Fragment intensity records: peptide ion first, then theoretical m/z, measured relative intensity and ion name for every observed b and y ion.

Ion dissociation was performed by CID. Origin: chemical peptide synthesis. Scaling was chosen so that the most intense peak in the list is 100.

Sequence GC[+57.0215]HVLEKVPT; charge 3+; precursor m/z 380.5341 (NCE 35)
120.066 9 y1
178.063 1 b3^2
217.118 28 y2
218.059 9 b2
227.597 4 b4^2
284.139 100 b5^2
287.166 3 y5^2
316.187 8 y3
343.708 13 y6^2
348.660 15 b6^2
355.118 23 b3
393.242 2 y7^2
412.708 9 b7^2
444.282 22 y4
454.187 31 b4
461.771 39 y8^2
462.242 67 b8^2
510.768 81 b9^2
541.787 15 y9^2
567.271 13 b5
573.324 87 y5
686.408 4 y6
696.313 4 b6
785.477 1 y7
824.408 2 b7
922.536 1 y8
923.477 3 b8

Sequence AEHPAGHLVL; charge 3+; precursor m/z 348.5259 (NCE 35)
132.102 21 y1
169.577 1 b3^2
201.087 1 b2
218.103 1 b4^2
231.170 5 y2
241.160 1 y4^2
269.671 57 y5^2
282.132 1 b6^2
305.190 46 y6^2
338.146 6 b3
344.254 1 y3
350.662 1 b7^2
353.716 1 y7^2
407.204 55 b8^2
422.245 8 y8^2
435.199 1 b4
456.738 100 b9^2
481.313 1 y4
486.767 12 y9^2
506.236 1 b5
538.335 1 y5
563.257 1 b6
700.316 2 b7
706.425 1 y7
813.400 1 b8

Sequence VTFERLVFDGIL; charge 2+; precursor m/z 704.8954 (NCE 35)
201.123 1 b2
245.186 1 y2
302.207 2 y3
348.192 1 b3
373.713 1 b6^2
417.234 3 y4
423.248 1 b7^2
477.234 1 b4
496.782 1 b8^2
531.303 1 y9^2
554.295 2 b9^2
564.303 26 y5
582.806 28 b10^2
604.837 3 y10^2
633.336 3 b5
639.348 100 b11^2
655.361 1 y11^2
663.371 4 y6
746.420 8 b6
776.455 2 y7
845.488 53 b7
932.556 2 y8
992.556 23 b8
1061.599 1 y9
1107.583 11 b9
1164.605 25 b10
1208.667 2 y10
1277.689 3 b11
1309.715 1 y11

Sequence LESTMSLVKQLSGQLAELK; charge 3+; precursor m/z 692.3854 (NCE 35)
230.642 1 y4^2
243.134 7 b2
260.197 3 y2
287.184 1 y5^2
330.166 2 b3
351.213 1 y6^2
389.239 2 y3
423.240 2 y8^2
431.214 1 b4
460.277 5 y4
479.782 1 y9^2
495.270 1 b9^2
543.811 3 y10^2
559.300 6 b10^2
562.254 3 b5
573.361 4 y5
607.859 10 y11^2
615.842 4 b11^2
649.286 3 b6
657.393 8 y12^2
659.358 9 b12^2
701.419 2 y6
713.935 2 y13^2
751.898 2 b14^2
757.451 15 y14^2
758.441 20 y7
762.370 2 b7
808.440 11 b15^2
822.971 10 y15^2
843.958 7 b16^2
845.473 27 y8
861.439 3 b8
873.495 7 y16^2
908.480 15 b17^2
917.011 100 y17^2
958.557 5 y9
965.022 3 b18^2
981.532 9 y18^2
989.534 3 b9
1086.615 2 y10
1117.592 3 b10
1214.710 1 y11
1230.676 1 b11
1313.779 1 y12
1317.708 1 b12
1374.730 1 b13
1502.788 1 b14
1686.909 1 b16
1815.952 1 b17